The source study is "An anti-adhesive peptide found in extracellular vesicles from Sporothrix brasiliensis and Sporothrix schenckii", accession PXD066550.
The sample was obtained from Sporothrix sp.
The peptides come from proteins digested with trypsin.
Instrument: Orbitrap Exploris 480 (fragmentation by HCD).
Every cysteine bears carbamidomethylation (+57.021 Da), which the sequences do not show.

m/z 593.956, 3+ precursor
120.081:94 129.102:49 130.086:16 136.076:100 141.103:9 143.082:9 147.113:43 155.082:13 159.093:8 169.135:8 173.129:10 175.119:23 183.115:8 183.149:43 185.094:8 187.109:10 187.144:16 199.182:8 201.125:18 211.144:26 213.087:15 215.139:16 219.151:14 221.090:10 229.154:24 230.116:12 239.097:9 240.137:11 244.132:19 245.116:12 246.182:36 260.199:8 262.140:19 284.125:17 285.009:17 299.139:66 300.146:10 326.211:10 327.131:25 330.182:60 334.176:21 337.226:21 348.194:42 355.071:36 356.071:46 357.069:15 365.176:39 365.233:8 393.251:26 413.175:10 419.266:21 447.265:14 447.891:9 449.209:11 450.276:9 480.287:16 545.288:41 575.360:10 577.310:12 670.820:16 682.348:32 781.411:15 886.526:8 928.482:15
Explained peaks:
m/z 175.119: y1 +R
m/z 545.288: y4 +PLC
m/z 682.348: y5 +H
m/z 781.411: y6 +V
m/z 928.482: y7 +F
m/z 670.820: y11++
m/z 327.131: b2 +YY
m/z 299.139: a2
m/z 284.125: internal PDA
m/z 120.081: imm F
m/z 136.076: imm Y
What it could be:
1. YYLPDAEFVHPLCR	0.99
Modifications: only the fixed ones; Elemental formula: C83H118N20O22S; Backbone bonds with an ion: 7 of 13